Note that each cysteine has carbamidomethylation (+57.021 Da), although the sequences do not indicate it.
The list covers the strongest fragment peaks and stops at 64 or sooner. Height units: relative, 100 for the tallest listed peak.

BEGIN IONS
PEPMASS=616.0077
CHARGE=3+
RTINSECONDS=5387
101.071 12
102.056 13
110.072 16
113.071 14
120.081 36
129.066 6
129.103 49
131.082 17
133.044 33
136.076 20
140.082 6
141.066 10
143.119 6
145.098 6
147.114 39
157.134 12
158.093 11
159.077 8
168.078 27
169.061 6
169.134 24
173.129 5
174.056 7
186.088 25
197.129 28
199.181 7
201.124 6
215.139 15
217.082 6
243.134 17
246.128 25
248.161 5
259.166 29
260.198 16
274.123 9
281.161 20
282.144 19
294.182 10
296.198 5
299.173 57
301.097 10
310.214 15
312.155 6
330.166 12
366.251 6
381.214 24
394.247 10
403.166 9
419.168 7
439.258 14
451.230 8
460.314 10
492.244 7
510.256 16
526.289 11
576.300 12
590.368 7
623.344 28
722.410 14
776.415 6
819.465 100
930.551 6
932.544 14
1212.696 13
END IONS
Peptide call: GTCLEINKDELISLIK (0.90)
Mods: only the fixed ones
Elemental formula: C80H140N20O27S
Monoisotopic mass: 1844.9918 Da
Error: +5.2 ppm
Explained intensity: 20%
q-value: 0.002
From protein: Glycine reductase complex component B alpha and beta (HMPREF9195_00487, A0AA87TFS1)
Residues whose order the peaks leave open: G1-T2, C3-K8, D9-I12, S13-L14
Interpreted peaks:
| m/z | ion |
|---|---|
| 147.11 | y1 |
| 260.20 | y2 |
| 460.31 | y4 |
| 930.55 | y8 |
| 159.08 | b2 |
| 129.10 | y1-H2O |
| 141.07 | b2-H2O |
| 301.10 | b3-H2O |
| 131.08 | a2 |
| 102.06 | immonium E |
| 133.04 | immonium C(cam) |

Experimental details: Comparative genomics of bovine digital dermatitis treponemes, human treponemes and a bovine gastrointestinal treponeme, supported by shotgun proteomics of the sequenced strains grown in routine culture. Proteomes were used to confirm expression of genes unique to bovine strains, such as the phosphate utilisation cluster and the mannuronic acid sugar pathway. Conditions of this sample: organism: Treponema sp. T19; material: cell pellet. The sample was digested using trypsin. Spectrometer: Q Exactive.